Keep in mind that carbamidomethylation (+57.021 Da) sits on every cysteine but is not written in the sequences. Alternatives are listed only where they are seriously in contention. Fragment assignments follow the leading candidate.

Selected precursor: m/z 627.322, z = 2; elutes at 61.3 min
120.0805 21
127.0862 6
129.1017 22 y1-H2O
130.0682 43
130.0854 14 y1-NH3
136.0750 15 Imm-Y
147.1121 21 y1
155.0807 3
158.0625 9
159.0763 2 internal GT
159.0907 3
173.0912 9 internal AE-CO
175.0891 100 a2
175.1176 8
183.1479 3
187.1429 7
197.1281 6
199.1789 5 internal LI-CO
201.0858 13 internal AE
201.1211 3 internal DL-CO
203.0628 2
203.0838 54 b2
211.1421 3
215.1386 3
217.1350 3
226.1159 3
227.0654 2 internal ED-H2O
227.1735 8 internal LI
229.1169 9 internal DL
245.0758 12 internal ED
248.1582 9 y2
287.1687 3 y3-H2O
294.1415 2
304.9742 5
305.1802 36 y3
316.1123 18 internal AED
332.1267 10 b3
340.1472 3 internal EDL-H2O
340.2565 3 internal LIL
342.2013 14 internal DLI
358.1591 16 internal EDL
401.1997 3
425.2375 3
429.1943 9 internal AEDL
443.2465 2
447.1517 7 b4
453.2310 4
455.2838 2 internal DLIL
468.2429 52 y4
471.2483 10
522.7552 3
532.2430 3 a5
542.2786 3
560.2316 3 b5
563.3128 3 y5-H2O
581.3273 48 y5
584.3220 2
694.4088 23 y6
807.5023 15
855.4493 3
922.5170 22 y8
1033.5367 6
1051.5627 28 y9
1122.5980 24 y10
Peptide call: MAEDLILYGTK, 0.99
Mods: none
Calculated monoisotopic mass: 1252.6373 Da
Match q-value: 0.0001
Protein's organism: Mus musculus
Observed mass: 1252.629 Da
Order taken from the database: none

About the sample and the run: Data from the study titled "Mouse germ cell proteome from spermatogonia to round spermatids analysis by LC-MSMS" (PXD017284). The sample is from Mus musculus. The digest was prepared with trypsin. Instrument: Q Exactive HF; fragmentation: HCD.